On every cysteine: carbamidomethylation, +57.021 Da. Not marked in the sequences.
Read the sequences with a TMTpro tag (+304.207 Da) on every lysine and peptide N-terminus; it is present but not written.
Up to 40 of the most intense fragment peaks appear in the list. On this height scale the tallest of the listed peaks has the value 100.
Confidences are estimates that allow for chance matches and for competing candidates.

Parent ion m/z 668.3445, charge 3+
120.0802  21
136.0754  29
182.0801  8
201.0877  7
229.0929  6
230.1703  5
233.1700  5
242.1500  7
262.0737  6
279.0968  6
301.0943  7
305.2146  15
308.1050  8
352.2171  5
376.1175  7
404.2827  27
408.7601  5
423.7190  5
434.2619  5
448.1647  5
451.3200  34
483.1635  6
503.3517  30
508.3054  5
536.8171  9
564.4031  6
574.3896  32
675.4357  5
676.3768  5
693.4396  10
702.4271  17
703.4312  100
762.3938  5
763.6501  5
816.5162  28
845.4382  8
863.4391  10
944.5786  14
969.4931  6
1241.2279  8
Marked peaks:
* 120.0802 = imm(F)
* 136.0754 = imm(Y)
* 182.0801 = y1
* 201.0877 = int. AE
* 229.0929 = int. NN
* 242.1500 = int. LQ
* 279.0968 = y2-NH3
* 305.2146 = cleaved tag
* 308.1050 = int. CF
* 404.2827 = b1
* 503.3517 = b2
* 574.3896 = b3
* 675.4357 = a4
* 703.4312 = b4
* 816.5162 = b5
* 944.5786 = b6
First choice: VVAELQAGTCFINNY (0.99)
PTMs: only the fixed ones
Mass error: -1.9 ppm
Explained intensity: 65%
Bond coverage: 7 of 14
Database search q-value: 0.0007
Protein match: 4-trimethylaminobutyraldehyde dehydrogenase (ALDH9A1, P49189)
Position in protein: 434-448
Taxon: Homo sapiens
Order taken from the database: A7-N14

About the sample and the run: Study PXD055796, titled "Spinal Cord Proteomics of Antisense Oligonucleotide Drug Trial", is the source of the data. Source species: Homo sapiens. Sample conditions: run type: fraction series; material: spinal cord tissue; extract: high-pH reversed-phase peptide fraction; fraction: 87. Digestion: trypsin. Acquired on Orbitrap Astral with HCD.